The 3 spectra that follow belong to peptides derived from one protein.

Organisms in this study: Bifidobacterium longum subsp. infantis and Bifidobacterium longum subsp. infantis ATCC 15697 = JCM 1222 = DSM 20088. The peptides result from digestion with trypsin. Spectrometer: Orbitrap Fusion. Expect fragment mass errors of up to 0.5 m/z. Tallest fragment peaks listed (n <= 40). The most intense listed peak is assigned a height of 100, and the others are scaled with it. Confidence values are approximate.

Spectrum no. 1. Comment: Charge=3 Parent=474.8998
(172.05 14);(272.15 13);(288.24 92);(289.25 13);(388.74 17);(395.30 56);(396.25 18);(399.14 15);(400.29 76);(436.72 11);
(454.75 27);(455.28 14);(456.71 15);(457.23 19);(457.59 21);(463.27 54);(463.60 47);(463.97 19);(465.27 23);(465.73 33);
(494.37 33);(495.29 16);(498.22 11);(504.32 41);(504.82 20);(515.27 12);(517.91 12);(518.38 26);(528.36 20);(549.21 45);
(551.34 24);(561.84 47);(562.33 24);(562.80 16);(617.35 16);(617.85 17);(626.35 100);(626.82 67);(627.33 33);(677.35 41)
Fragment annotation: y3 395.30 | y4 494.37 | y5 551.34 | y8^2+ 454.75 | y9^2+ 504.32 | y10^2+ 561.84 | y11^2+ 626.35 | b2 172.05 | b5 515.27 | b8^2+ 436.72 | b9^2+ 465.27 | b4-NH3 399.14 | b5-NH3 498.22 | y3 13C 396.25
Best candidate: GNEDVKNDGVTFK 99%

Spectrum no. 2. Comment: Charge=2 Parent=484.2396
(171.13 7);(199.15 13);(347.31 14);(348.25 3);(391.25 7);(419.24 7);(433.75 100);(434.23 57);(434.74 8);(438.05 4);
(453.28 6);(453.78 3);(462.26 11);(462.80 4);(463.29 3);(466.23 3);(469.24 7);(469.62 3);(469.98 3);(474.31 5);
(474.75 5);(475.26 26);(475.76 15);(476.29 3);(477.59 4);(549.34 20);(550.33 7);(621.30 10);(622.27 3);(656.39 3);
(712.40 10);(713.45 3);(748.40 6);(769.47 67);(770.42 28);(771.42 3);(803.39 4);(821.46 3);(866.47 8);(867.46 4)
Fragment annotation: y3 347.31 | y4 462.26 | y5 549.34 | y6 712.40 | y7 769.47 | y8 866.47 | y8^2+ 433.75 | b2 199.15 | b4 419.24 | b6 621.30 | b8 821.46 | b8-H2O 803.39 | a2 171.13 | a4 391.25 | precursor-H2O^2+ 475.26 | y5 13C 550.33 | b6 13C 622.27 | y6 13C 713.45 | y7 13C 770.42 | y8 13C 867.46
Best candidate: TPGYSDSLK 99%

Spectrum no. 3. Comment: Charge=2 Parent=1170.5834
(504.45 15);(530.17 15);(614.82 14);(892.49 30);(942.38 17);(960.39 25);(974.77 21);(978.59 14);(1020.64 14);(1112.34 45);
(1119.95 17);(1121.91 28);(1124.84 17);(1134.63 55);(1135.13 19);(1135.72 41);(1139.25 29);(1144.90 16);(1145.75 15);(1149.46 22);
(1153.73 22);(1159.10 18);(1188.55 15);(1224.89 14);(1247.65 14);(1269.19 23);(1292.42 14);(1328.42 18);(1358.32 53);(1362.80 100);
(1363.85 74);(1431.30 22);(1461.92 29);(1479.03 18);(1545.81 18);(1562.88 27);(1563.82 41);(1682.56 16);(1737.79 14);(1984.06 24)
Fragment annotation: y4 504.45 | y8 892.49 | y9 1020.64 | y10 1134.63 | y11 1247.65 | y12 1362.80 | y13 1461.92 | y14 1562.88 | b9 978.59 | b16 1737.79 | b18 1984.06 | y14-NH3 1545.81 | y20-H2O^2+ 1112.34 | y12 13C 1363.85
Best candidate: VVDDTTFTVDLNQSDSVFPIK 99%

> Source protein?
Extracellular solute-binding protein, family 5 (Blon_0922, B7GQE2, Bifidobacterium longum).

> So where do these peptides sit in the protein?
VVDDTTFTVDLNQSDSVFPIK (164-184), GNEDVKNDGVTFK (235-247), TPGYSDSLK (348-356).

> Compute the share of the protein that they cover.
That is 43 of 546 residues, so 8%.